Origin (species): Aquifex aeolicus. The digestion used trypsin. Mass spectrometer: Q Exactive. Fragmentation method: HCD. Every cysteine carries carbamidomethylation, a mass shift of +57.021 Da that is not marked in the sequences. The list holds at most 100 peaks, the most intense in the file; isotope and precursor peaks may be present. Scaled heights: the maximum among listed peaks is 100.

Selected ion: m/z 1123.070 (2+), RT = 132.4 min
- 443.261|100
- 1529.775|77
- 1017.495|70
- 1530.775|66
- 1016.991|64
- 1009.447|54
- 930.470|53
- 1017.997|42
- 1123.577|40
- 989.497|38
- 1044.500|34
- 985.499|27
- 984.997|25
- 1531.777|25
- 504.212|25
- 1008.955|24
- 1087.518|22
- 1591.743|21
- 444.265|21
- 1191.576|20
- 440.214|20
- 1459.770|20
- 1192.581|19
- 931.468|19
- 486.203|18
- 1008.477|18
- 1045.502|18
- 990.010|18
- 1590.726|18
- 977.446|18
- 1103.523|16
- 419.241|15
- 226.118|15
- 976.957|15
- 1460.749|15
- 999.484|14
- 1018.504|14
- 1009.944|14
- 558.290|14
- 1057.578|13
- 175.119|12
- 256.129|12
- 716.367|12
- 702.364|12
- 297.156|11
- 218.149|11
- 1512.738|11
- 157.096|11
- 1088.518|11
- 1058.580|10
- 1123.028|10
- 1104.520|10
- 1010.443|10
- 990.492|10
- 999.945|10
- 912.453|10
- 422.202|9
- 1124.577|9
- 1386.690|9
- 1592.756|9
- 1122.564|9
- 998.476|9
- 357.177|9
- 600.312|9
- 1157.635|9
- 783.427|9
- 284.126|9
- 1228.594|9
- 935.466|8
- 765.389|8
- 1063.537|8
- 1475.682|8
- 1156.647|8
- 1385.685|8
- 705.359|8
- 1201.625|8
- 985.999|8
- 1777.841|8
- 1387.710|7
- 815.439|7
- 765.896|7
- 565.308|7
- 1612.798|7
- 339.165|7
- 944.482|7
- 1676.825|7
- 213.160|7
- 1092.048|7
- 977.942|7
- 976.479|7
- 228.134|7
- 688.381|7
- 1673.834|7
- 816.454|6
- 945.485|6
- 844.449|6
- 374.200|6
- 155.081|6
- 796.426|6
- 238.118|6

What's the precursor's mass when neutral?
From (m/z − 1.00728) × 2 we get 2244.125 Da.

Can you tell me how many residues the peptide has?
Residues: 20.

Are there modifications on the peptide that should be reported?
Yes: oxidation on M7.

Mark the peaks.
443.261 [y4], 1529.775 [y13], 1017.495 [y18++ 13C], 1530.775 [y13 13C], 1016.991 [y18++], 930.470 [y8], 1017.997 [y18++ 13C2], 1044.500 [y9], 985.499 [y18-CH4SO++ 13C], 984.997 [y18-CH4SO++], 1531.777 [y13 13C2], 504.212 [internal PGTTM(+15.99)], 444.265 [y4 13C], 1191.576 [y10], 1192.581 [y10 13C], 931.468 [y8 13C], 1008.477 [y18-NH3++], 1045.502 [y9 13C], 1018.504 [y18++ 13C3], 558.290 [y5], 256.129 [internal PGT], 716.367 [b7], 297.156 [internal PQA], 218.149 [y2], 1512.738 [y13-NH3], 912.453 [y8-H2O], 357.177 [internal PGTT], 600.312 [internal PQLFN], 765.389 [y13++], 705.359 [y6], 1201.625 [b11], 985.999 [y18-CH4SO++ 13C2], 1777.841 [y15], 765.896 [y13++ 13C], 1676.825 [y14], 213.160 [b2], 238.118 [internal PGT-H2O]

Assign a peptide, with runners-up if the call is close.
{"VLPGTTM(+15.99)PQLFNPQFDPQAK": "99%"}

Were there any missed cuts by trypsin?
No site was missed.